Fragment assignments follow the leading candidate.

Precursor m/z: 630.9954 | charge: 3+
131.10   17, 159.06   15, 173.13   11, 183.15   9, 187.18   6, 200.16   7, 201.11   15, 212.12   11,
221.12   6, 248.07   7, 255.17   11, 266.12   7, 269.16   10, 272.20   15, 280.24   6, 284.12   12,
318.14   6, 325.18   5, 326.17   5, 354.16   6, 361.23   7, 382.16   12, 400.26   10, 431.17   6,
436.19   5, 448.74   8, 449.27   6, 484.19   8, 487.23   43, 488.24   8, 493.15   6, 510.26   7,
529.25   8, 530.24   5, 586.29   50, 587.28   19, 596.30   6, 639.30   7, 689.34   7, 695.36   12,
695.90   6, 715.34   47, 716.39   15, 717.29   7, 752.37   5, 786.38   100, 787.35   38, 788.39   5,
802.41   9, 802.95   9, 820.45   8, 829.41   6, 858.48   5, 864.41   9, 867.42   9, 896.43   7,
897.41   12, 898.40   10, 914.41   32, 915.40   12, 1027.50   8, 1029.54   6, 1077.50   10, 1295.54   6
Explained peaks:
272.20: y2 +PR
400.26: y3 +Q
487.23: y4 +S
586.29: y5 +V
715.34: y6 +E
786.38: y7 +A
914.41: y8 +Q
1027.50: y9 +L
1295.54: y12 +GPN
201.11: b2 +LS
449.27: b4 +TF
596.30: b5 +F
864.41: b8 +GPN
255.17: y2-NH3
382.16: y3-H2O
896.43: y8-H2O
897.41: y8-NH3
448.74: y8-H2O 2+
639.30: y12-H2O 2+
183.15: b2-H2O
284.12: b3-H2O
431.17: b4-H2O
173.13: a2
488.24: y4 iso1
587.28: y5 iso1
716.39: y6 iso1
787.35: y7 iso1
915.40: y8 iso1
Top hit: LSTFFGPNLQAEVSQPR
P(correct): 99%
Modifications: none
Calculated monoisotopic mass: 1889.9636 Da
Mass error: +0.4 ppm
Explained intensity: 66%
Protein: DUF2854 domain-containing protein (Tery_3542, Q10YP5)
Order not shown by the fragments: L1-S2, T3-F4, G6-N8, P16-R17

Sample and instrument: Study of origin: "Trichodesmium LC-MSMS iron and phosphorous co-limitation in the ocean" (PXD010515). Biological source: Trichodesmium erythraeum IMS101. Experimental condition: strain: IMS101. The digestion used trypsin. Data were collected on Orbitrap Fusion. Fragment masses are of low resolution, good to about 0.5 m/z.